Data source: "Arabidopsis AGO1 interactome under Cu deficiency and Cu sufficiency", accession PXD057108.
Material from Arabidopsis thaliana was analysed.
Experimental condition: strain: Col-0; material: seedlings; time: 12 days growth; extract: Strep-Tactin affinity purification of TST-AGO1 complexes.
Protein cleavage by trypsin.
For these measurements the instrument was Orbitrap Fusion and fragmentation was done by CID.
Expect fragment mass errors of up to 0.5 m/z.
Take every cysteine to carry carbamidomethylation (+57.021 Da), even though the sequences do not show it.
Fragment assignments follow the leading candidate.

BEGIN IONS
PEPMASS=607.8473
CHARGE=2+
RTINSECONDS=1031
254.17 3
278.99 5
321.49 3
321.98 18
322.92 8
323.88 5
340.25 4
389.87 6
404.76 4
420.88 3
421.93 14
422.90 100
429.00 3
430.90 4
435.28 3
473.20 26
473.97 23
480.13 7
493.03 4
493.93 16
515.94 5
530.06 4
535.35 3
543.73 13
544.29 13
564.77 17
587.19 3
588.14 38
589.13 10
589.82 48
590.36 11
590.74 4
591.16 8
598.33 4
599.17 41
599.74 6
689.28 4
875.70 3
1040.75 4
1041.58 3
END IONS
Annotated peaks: 588.14: y5, 689.28: y6 +T, 543.73: y10^2, 321.98: b3-18, 589.13: y5+i
Possible peptides:
- KPNSVTTPSKR - 0.98
Measured neutral mass: 1213.680 Da; Order not shown by the fragments: P2-V5, T7-R11